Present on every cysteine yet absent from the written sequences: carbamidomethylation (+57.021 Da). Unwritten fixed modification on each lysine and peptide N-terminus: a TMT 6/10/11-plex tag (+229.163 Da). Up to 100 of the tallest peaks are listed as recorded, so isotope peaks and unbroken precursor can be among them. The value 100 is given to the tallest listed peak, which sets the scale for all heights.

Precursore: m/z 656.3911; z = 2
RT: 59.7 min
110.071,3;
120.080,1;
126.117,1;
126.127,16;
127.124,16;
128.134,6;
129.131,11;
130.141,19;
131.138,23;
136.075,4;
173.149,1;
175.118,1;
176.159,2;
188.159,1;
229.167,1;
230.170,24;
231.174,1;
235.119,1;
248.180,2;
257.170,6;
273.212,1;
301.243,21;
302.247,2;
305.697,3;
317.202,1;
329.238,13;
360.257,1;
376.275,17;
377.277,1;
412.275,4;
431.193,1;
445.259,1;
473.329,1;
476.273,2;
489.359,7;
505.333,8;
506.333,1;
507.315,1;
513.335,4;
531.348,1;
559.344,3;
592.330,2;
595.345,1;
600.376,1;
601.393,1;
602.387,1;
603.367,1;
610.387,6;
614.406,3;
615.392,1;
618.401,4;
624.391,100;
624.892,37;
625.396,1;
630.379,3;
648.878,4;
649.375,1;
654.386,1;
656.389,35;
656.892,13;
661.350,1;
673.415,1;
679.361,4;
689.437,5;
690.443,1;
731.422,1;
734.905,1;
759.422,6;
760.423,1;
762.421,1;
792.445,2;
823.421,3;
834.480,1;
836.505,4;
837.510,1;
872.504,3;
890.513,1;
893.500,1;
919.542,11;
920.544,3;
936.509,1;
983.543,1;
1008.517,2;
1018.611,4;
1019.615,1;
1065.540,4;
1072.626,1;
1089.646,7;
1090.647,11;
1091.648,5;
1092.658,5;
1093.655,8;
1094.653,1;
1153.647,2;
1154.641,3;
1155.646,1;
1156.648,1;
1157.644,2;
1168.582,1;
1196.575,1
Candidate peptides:
  VM(ox)FAEIK (confidence 0.99)
Modifications: oxidation on M2 | Theoretical neutral mass: 1310.7674 Da | Error: +0.2 ppm | Bonds covered: 6 of 6 | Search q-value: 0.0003
What each peak is: 120.08 F immonium, 126.12 reporter, 126.13 reporter, 127.12 reporter, 128.13 reporter, 129.13 reporter, 130.14 reporter, 131.14 reporter, 230.17 intact tag, 231.17 intact tag iso1, 301.24 a1, 302.25 a1 iso1, 329.24 b1, 376.28 y1, 377.28 y1 iso1, 412.28 b2-CH4SO, 476.27 b2, 489.36 y2, 559.34 b3-CH4SO, 595.35 a3, 618.40 y3, 624.39 precursor-CH4SO(2+), 624.89 precursor-CH4SO(2+) iso1, 625.40 precursor-CH4SO(2+) iso2, 630.38 b4-CH4SO, 656.39 precursor(2+), 656.89 precursor(2+) iso1, 689.44 y4, 690.44 y4 iso1, 759.42 b5-CH4SO, 760.42 b5-CH4SO iso1, 823.42 b5, 836.51 y5, 837.51 y5 iso1, 872.50 b6-CH4SO, 919.54 y6-CH4SO, 920.54 y6-CH4SO iso1, 936.51 b6, 983.54 y6

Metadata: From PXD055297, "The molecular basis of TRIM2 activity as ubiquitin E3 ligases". The study covers Homo sapiens and Mus musculus. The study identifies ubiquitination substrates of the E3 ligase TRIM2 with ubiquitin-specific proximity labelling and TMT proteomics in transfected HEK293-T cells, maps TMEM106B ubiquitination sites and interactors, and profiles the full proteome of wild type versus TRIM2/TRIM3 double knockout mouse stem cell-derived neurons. Sample details: method: TMT isobaric labelling, high pH reversed-phase fractionation, nanoLC-MS/MS DDA; fraction: fraction 3. Proteins were proteolysed with trypsin. Fragmentation by HCD.